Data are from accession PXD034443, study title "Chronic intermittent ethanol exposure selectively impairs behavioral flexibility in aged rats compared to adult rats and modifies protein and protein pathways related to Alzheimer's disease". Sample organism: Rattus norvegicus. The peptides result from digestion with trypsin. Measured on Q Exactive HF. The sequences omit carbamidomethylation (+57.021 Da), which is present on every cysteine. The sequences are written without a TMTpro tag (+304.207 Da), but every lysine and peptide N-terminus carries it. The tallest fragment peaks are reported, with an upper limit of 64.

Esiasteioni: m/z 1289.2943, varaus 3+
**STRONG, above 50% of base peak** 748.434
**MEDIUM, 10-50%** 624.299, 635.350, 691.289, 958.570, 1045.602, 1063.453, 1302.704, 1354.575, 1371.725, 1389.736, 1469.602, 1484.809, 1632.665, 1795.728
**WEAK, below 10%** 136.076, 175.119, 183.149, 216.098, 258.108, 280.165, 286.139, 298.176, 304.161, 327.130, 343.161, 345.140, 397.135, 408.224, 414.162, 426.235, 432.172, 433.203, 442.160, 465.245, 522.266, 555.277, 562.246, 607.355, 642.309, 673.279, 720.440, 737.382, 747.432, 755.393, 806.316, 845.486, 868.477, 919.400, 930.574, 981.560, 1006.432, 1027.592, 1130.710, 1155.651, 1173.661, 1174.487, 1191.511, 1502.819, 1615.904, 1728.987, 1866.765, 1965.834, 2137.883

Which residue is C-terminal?
Arginine, written R.

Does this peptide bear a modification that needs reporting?
No modification to report.

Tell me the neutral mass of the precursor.
Neutral mass = 3 × (m/z − 1.00728) = 3864.861 Da.

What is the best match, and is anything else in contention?
CGILPISQESLILGDVAYYDYQGSLDEEEER
Certainty: very high

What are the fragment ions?
y1 (175.119); y2 (304.161); y3 (433.203); y4 (562.246); y5 (691.289); y6 (806.316); y7 (919.400); y8 (1006.432); y9 (1063.453); y10 (1191.511); y11 (1354.575); y12 (1469.602); y13 (1632.665); y14 (1795.728); y15 (1866.765); y16 (1965.834); y18 (2137.883); b1 (465.245); b2 (522.266); b3 (635.350); b4 (748.434); b5 (845.486); b6 (958.570); b7 (1045.602); b8 (1173.661); b9 (1302.704); b10 (1389.736); b11 (1502.819); b12 (1615.904); b13 (1728.987); y5-18 (673.279); y10-17 (1174.487); b7-18 (1027.592); b8-18 (1155.651); b10-18 (1371.725); b11-18 (1484.809); a3 (607.355); a4 (720.440); a6 (930.574); int. SQ (216.098); int. QE (258.108); int. PIS-18 (280.165); int. LGD (286.139); int. PIS (298.176); int. SQE-18 (327.130); int. GDVA (343.161); int. SQE (345.140); int. PISQ (426.235); int. SQES (432.172); int. YYD (442.160); int. PISQE (555.277); int. PISQES (642.309); immonium Y (136.076)